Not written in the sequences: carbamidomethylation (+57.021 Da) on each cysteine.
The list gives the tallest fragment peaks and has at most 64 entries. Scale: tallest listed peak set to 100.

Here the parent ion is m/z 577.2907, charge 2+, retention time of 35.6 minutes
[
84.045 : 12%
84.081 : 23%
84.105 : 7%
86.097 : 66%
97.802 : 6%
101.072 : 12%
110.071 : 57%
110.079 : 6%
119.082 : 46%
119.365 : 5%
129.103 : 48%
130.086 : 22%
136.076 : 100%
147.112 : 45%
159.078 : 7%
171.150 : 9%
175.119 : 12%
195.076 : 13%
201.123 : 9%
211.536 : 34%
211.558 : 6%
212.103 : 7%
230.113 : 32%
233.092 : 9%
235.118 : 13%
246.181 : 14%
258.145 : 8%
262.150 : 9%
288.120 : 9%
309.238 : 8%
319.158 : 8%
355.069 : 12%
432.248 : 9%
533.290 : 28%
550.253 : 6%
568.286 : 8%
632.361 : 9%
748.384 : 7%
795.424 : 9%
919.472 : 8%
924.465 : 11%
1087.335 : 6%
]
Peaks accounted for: 147.112: y1, 246.181: y2, 432.248: y4, 533.290: y5, 632.361: y6, 795.424: y7, 924.465: y8, 230.113: b2, 129.103: y1-H2O, 130.086: y1-NH3, 258.145: y5-H2O^2, 212.103: b2-H2O, 568.286: precursor-H2O^2, 288.120: int(TGE), 84.045: imm. E-H2O, 84.081: imm. K-NH3, 101.072: imm. Q, 136.076: imm. Y
Call: TQEYVTGEVK
Match confidence: secure
Modifications: none
Bonds covered: 7 of 9
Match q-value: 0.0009
Precursor neutral mass: 1152.567 Da
Specificity: one end was not made by the enzyme

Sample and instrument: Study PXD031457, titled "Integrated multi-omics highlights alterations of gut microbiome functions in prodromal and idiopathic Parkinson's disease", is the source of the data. Sample details: organism: human gut metagenome; material: feces. The digesting enzyme was trypsin. The mass spectrometer was Q Exactive HF.